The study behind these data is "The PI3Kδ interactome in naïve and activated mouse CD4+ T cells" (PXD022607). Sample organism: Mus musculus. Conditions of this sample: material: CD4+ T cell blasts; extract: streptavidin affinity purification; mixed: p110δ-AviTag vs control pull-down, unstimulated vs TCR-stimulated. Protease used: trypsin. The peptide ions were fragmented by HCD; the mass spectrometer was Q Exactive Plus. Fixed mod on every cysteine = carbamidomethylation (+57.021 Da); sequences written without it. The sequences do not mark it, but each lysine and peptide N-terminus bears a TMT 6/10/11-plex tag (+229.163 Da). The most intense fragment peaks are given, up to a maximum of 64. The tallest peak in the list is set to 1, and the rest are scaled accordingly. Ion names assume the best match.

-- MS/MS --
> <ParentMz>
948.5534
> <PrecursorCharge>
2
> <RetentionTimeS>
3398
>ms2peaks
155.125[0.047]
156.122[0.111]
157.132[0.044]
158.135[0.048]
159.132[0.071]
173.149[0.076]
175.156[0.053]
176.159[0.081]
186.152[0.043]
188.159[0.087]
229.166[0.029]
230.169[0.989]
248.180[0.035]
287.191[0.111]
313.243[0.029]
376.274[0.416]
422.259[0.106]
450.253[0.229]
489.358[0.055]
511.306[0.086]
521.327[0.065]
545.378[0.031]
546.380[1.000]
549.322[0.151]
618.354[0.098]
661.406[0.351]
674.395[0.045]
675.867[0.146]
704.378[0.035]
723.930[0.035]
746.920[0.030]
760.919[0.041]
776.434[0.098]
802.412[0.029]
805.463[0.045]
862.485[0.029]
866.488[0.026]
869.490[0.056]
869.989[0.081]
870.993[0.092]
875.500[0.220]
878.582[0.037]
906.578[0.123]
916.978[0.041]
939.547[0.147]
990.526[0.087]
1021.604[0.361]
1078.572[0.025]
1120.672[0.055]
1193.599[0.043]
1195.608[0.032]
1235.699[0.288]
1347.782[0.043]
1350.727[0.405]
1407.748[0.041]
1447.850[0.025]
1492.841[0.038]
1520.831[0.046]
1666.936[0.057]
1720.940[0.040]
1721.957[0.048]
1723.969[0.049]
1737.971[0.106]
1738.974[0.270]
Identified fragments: 376.274: y1 +K, 489.358: y2 +L, 546.380: y3 +G, 661.406: y4 +D, 776.434: y5 +D, 875.500: y6 +V, 990.526: y7 +D, 1347.782: y8 +K, 674.395: y8++, 723.930: y9++ +V, 805.463: y10++ +Y, 287.191: b1 +G, 450.253: b2 +Y, 549.322: b3 +V, 906.578: b4 +K, 1021.604: b5 +D, 511.306: b5++, 1120.672: b6 +V, 1235.699: b7 +D, 618.354: b7++, 1350.727: b8 +D, 675.867: b8++, 1407.748: b9 +G, 704.378: b9++, 1520.831: b10 +L, 760.919: b10++, 422.259: a2, 521.327: a3, 878.582: a4, 1492.841: a10, 939.547: parent-H2O++, 230.169: cleaved tag
ID: GYVKDVDDGLK
Est. probability: 99%
Other possibilities: n/a
Modified residues: only the fixed ones
Monoisotopic mass: 1895.0973 Da
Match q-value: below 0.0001
Source protein: Acetyl-CoA carboxylase 1 (Acaca, Q5SWU9)
Location: 288-298
Organism: Mus musculus
Precursor neutral mass: 1895.092 Da
Residues the ladder does not order: none